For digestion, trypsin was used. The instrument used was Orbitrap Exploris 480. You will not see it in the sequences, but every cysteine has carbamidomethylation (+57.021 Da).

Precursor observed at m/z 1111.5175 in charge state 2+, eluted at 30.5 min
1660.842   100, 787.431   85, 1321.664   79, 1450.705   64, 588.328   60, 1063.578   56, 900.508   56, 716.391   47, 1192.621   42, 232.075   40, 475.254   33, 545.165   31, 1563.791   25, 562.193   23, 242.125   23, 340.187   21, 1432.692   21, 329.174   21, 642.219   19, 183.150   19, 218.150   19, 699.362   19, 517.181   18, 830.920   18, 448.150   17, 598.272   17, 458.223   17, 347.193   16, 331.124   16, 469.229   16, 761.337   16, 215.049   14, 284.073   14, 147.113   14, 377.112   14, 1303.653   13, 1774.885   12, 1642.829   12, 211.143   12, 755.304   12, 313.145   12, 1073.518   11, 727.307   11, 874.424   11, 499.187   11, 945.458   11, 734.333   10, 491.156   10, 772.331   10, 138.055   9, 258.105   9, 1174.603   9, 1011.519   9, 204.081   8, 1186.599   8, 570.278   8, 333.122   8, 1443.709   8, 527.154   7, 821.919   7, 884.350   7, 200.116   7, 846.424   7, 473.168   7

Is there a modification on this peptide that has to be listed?
No, nothing to report.

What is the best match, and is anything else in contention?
{"ACTDNPLEEEYLAQLQEAK": "99%"}

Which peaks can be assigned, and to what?
| m/z | ion |
|---|---|
| 147.11 | y1 |
| 183.15 | int. PL-CO |
| 204.08 | a2 |
| 211.14 | int. PL |
| 218.15 | y2 |
| 232.08 | b2 |
| 331.12 | int. TDN |
| 333.12 | b3 |
| 340.19 | int. PLE |
| 347.19 | y3 |
| 377.11 | int. CTD |
| 448.15 | b4 |
| 458.22 | y4-NH3 |
| 469.23 | int. PLEE |
| 475.25 | y4 |
| 491.16 | int. CTDN |
| 545.17 | b5-NH3 |
| 562.19 | b5 |
| 588.33 | y5 |
| 598.27 | int. PLEEE |
| 642.22 | b6-NH3 |
| 699.36 | y6-NH3 |
| 716.39 | y6 |
| 755.30 | b7-NH3 |
| 761.34 | int. PLEEEY |
| 772.33 | b7 |
| 787.43 | y7 |
| 821.92 | y14-H2O^2 |
| 830.92 | y14^2 |
| 884.35 | b8-NH3 |
| 900.51 | y8 |
| 945.46 | y16^2 |
| 1063.58 | y9 |
| 1174.60 | y10-H2O |
| 1192.62 | y10 |
| 1303.65 | y11-H2O |
| 1321.66 | y11 |
| 1432.69 | y12-H2O |
| 1450.71 | y12 |
| 1563.79 | y13 |
| 1642.83 | y14-H2O |
| 1660.84 | y14 |
| 1774.89 | y15 |